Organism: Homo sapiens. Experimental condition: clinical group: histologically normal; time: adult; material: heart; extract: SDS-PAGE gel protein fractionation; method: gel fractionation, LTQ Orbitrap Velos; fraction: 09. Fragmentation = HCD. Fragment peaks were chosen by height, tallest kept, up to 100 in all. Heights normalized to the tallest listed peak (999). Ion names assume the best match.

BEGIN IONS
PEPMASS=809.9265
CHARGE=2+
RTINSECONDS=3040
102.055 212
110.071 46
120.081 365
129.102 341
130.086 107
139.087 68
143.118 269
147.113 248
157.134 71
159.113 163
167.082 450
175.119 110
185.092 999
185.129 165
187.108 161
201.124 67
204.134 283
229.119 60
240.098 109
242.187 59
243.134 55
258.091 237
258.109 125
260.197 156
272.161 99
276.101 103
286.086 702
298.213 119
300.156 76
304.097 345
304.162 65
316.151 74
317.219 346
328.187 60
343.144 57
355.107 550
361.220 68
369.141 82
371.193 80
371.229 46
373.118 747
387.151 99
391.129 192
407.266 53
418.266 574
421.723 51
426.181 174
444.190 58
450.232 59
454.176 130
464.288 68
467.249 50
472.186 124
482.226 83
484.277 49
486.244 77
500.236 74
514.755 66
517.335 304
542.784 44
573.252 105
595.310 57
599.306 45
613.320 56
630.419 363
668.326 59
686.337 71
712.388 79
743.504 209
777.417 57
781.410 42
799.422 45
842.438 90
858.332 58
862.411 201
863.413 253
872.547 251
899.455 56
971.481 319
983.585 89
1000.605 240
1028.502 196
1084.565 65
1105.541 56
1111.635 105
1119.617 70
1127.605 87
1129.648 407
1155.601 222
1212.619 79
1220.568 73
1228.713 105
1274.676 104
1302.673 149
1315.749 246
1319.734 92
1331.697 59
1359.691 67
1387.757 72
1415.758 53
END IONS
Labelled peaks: 147.113 y1 +K | 260.197 y2 +I | 317.219 y3 +G | 418.266 y4 +T | 517.335 y5 +V | 630.419 y6 +L | 743.504 y7 +I | 872.547 y8 +E | 1000.605 y9 +Q | 1129.648 y10 +E | 1228.713 y11 +V | 1315.749 y12 +S | 304.097 b2 +(+43.01)-EM | 391.129 b3 +S | 129.102 y1-H2O | 130.086 y1-NH3 | 242.187 y2-H2O | 983.585 y9-NH3 | 1111.635 y10-H2O | 286.086 b2-H2O | 373.118 b3-H2O | 472.186 b4-H2O | 858.332 b7-H2O | 276.101 a2 | 272.161 TGI internal | 316.151 SVE internal | 369.141 EQE-H2O internal | 371.193 QEI internal | 371.229 LVTG internal | 387.151 EQE internal | 484.277 QEIL internal | 500.236 EQEI internal | 102.055 imm E
Peptide matches:
#1 (+43.01)-EMSVEQEILVTGIK, probability 99%
Modifications: carbamylation on the N-terminus; Calculated mass: 1617.8284 Da; Explained intensity: 45%; Bonds covered: 12 of 13; Protein: ATP synthase F(1) complex subunit beta, mitochondrial (ATP5F1B, P06576); Location: 175-188; Organism: Homo sapiens; Precursor neutral mass: 1617.838 Da; Stretches of unproven order: E1-M2